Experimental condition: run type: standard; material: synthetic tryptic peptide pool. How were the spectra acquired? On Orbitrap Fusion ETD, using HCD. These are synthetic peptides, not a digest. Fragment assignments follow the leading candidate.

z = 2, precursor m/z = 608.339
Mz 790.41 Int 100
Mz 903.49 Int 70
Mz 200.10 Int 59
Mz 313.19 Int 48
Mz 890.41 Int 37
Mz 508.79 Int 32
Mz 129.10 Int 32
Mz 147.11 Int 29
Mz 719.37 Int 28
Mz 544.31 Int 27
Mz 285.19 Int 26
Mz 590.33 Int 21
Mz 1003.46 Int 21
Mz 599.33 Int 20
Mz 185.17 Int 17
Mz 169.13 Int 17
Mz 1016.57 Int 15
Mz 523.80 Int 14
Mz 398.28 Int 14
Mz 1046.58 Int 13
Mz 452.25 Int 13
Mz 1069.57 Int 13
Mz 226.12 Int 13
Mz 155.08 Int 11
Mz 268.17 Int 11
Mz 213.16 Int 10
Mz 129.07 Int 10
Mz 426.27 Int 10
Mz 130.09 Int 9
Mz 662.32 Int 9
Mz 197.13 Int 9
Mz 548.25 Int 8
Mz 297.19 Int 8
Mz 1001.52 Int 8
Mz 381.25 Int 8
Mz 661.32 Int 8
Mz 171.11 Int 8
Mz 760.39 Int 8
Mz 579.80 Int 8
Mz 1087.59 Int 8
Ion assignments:
* 147.11 = y1
* 590.33 = y5
* 719.37 = y6
* 790.41 = y7
* 903.49 = y8
* 452.25 = y8 2+
* 1016.57 = y9
* 508.79 = y9 2+
* 544.31 = y10 2+
* 129.07 = b2
* 200.10 = b3
* 313.19 = b4
* 426.27 = b5
* 1069.57 = b11
* 129.10 = y1-H2O
* 130.09 = y1-NH3
* 285.19 = a4
* 398.28 = a5
* 599.33 = precursor-H2O 2+
Interpretation: GAALLAESRAEK
Match probability: 0.99
Other contenders: n/a
Mods: none | Chemical formula: C51H90N16O18 | Calculated monoisotopic mass: 1214.6619 Da | Intensity explained: 69% | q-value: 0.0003 | Observed mass: 1214.663 Da | Residues whose order the peaks leave open: G1-A2, S8-E11